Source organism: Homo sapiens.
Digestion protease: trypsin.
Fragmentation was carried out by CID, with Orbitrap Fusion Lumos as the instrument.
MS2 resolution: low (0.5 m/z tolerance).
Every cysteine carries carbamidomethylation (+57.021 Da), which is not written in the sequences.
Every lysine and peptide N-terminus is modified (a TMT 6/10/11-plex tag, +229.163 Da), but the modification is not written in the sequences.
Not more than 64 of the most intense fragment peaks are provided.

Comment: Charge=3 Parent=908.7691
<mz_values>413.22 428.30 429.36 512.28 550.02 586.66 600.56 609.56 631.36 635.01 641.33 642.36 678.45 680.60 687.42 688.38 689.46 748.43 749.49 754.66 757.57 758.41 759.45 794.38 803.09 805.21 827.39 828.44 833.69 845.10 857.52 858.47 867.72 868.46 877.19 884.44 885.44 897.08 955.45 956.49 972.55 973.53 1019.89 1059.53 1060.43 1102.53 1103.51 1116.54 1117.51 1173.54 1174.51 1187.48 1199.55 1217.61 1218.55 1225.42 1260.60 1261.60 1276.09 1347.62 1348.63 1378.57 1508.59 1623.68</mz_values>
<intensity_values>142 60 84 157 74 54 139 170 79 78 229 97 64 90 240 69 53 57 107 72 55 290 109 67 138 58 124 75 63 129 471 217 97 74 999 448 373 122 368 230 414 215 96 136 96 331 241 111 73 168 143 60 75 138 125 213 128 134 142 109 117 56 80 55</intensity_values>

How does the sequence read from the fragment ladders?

Converting the precursor at m/z 908.7691 (3+) to neutral mass gives 2723.285 Da.

In the y series, reading runs from the C-terminus and begins at water plus a proton (19.018):
y? 413.22: +394.20 = a gap (residues unknown)
y? 512.28: +99.06 = V
y? 641.33: +129.05 = E
y? 827.39: +186.06 = W
y? 884.44: +57.05 = G
y? 955.45: +71.01 = A
y? 1102.53: +147.08 = F
y? 1173.54: +71.01 = A
y? 1260.60: +87.06 = S
y? 1347.62: +87.02 = S
Last y -> MH+ (whole peptide): 1376.67 = a gap (residues unknown)

b ladder, starting at 1.007 for a proton, read from the N-terminus:
b2 428.30: +427.29 = tentatively P + T, or V + V, after taking off the terminal +229.16, order unknown
b? 687.42: +259.12 = tentatively C(+57.02) + V, or M + Q, order unknown
b? 758.41: +70.99 = A
b? 857.52: +99.11 = V
b? 972.55: +115.03 = D
b? 1059.53: +86.98 = S
b? 1116.54: +57.01 = G
b? 1217.61: +101.07 = T

b 1217.61 plus y 1347.62 differs from the neutral mass plus two protons by 160.07 = C(+57.02)

From these steps alone: [gap 427.29][gap 259.12]AVDSGTCSSAFAGWEV[gap 394.20].

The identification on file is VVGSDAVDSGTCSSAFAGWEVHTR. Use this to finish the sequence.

427.29 Da is (+229.16)-VV, whose residues add up to 427.300.
259.12 Da is GSD, whose residues add up to 259.080.
394.20 Da is HTR, whose residues add up to 394.208.
Peptide mass: 2723.281 Da (calculated).

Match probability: 0.99
Ions assigned:
413.22: y3
428.30: b2
429.36: b7^2
512.28: y4
641.33: y5
642.36: y5 isotope
687.42: b5
688.38: b5 isotope
754.66: y13^2
758.41: b6
759.45: b6 isotope
803.09: b15-18^2
827.39: y6
828.44: y6 isotope
833.69: y15^2
857.52: b7
858.47: b7 isotope
877.19: y16^2
884.44: y7
955.45: y8
956.49: y8 isotope
972.55: b8
973.53: b8 isotope
1019.89: y19^2
1059.53: b9
1060.43: b9 isotope
1102.53: y9
1103.51: y9 isotope
1116.54: b10
1117.51: b10 isotope
1173.54: y10
1174.51: y10 isotope
1199.55: b11-18
1217.61: b11
1218.55: b11 isotope
1225.42: b22^2
1260.60: y11
1347.62: y12